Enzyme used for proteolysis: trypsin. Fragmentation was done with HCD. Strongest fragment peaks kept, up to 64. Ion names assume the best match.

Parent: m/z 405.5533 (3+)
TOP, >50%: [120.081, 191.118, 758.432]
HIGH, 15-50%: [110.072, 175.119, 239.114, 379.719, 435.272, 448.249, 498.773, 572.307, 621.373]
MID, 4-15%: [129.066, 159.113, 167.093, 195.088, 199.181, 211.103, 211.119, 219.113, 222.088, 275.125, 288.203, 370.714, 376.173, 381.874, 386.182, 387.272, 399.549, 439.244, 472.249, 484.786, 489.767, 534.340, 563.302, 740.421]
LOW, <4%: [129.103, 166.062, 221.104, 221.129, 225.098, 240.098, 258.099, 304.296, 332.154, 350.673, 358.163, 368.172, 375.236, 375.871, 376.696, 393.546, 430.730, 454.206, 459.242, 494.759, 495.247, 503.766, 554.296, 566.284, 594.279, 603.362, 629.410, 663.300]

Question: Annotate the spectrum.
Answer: 110.072 (H immonium) | 120.081 (F immonium) | 175.119 (y1) | 191.118 (a2) | 211.119 (TH-CO internal) | 219.113 (b2) | 221.104 (TH-H2O internal) | 225.098 (HS internal) | 239.114 (TH internal) | 275.125 (HH internal) | 288.203 (y2) | 332.154 (b6-H2O^2+) | 358.163 (THH-H2O internal) | 368.172 (FTH-H2O internal) | 370.714 (y6-H2O^2+) | 376.173 (THH internal) | 379.719 (y6^2+) | 381.874 (y9^3+) | 386.182 (FTH internal) | 399.549 (parent-H2O^3+) | 435.272 (y3) | 439.244 (y7-H2O^2+) | 448.249 (y7^2+) | 489.767 (y8-H2O^2+) | 498.773 (y8^2+) | 534.340 (y4) | 563.302 (y9-H2O^2+) | 566.284 (a5) | 572.307 (y9^2+) | 594.279 (b5) | 603.362 (y5-H2O) | 621.373 (y5) | 663.300 (b6-H2O) | 740.421 (y6-H2O) | 758.432 (y6)

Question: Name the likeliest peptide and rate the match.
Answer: AFTHHSVFIR (99%)